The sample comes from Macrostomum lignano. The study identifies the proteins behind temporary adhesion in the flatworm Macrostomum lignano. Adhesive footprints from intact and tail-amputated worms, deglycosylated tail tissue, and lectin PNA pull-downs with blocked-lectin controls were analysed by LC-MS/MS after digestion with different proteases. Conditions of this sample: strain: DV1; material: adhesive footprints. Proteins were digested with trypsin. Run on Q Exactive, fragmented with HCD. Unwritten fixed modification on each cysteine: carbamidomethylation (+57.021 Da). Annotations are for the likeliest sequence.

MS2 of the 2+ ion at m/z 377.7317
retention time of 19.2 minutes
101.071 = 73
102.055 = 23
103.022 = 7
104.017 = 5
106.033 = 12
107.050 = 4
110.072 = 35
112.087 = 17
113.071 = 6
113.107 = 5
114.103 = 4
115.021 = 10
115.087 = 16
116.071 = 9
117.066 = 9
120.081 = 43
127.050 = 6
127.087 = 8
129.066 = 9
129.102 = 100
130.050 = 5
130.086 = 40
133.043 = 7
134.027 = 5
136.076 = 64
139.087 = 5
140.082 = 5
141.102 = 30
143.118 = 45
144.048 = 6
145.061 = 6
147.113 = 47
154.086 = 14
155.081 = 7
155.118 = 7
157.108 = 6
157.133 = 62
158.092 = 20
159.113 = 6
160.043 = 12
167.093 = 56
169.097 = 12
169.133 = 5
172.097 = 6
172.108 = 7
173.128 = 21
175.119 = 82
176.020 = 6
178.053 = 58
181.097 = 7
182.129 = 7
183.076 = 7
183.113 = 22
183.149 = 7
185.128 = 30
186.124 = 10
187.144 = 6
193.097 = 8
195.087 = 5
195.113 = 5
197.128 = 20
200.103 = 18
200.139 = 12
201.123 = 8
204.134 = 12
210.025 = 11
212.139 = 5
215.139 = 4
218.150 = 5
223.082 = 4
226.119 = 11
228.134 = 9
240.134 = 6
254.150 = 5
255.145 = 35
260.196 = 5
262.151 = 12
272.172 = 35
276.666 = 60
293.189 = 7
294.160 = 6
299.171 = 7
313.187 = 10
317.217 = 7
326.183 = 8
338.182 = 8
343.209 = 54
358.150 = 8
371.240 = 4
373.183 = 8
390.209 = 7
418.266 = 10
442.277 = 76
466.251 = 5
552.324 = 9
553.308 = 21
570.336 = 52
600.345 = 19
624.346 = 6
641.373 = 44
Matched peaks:
mz,ion
101.07,immonium Q
112.09,immonium R-NH3
157.11,y1-H2O+
157.13,a2+
158.09,y1-NH3+
175.12,y1+
185.13,b2+
255.15,y2-NH3+
272.17,y2+
299.17,internal AQV
313.19,b3+
326.18,y3-NH3+
343.21,y3+
442.28,y4+
553.31,y5-NH3+
570.34,y5+
624.35,y6-NH3+
641.37,y6+
Hits:
1. LAQVAPR [0.99]
Share of listed intensity explained: 35%
Protein: SUEL-type lectin domain-containing protein (BOX15_Mlig034414g1, A0A267FPS5)
Location: 3460-3466
Organism: Macrostomum lignano